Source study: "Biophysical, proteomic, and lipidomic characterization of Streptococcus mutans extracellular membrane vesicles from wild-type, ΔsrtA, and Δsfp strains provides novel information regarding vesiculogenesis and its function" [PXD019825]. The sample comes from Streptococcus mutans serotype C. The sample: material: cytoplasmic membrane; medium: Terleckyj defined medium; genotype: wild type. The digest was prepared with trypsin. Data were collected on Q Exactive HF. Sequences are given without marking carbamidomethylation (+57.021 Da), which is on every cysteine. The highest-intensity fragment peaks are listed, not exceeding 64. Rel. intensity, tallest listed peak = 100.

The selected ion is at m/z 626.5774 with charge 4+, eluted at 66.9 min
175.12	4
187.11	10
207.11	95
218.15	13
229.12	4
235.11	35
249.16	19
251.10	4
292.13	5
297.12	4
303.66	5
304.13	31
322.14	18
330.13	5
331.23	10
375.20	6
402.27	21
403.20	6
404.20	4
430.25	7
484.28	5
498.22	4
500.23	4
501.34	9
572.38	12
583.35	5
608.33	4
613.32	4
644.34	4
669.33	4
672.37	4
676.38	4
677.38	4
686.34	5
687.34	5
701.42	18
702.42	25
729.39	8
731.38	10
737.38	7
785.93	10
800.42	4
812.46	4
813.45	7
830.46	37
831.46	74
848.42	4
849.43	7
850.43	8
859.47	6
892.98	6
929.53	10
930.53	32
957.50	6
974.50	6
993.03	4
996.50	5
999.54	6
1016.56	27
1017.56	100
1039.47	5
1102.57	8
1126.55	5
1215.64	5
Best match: LYQNAEDVINKLQDKSQNLNR
Conf.: very likely
Formula: C106H175N33O37; Calculated monoisotopic mass: 2502.2827 Da; Mass error: -0.9 ppm; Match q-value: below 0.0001; Measured neutral mass: 2502.280 Da
Fragment matches: 175.12 y1 | 644.34 y5 | 731.38 y6 | 859.47 y7 | 430.25 y7 2+ | 974.50 y8 | 1102.57 y9 | 1215.64 y10 | 608.33 y10 2+ | 672.37 y11 2+ | 729.39 y12 2+ | 785.93 y13 2+ | 892.98 y15 2+ | 957.50 y16 2+ | 993.03 y17 2+ | 249.16 a2
Looks chimeric with: AYSVEEAVALAK [z=2] - 218.15 y2 | 235.11 b2 | 322.14 b3 | 331.23 y3 | 402.27 y4 | 501.34 y5 | 572.38 y6 | 701.42 y7 | 830.46 y8 | 929.53 y9 | 1016.56 y10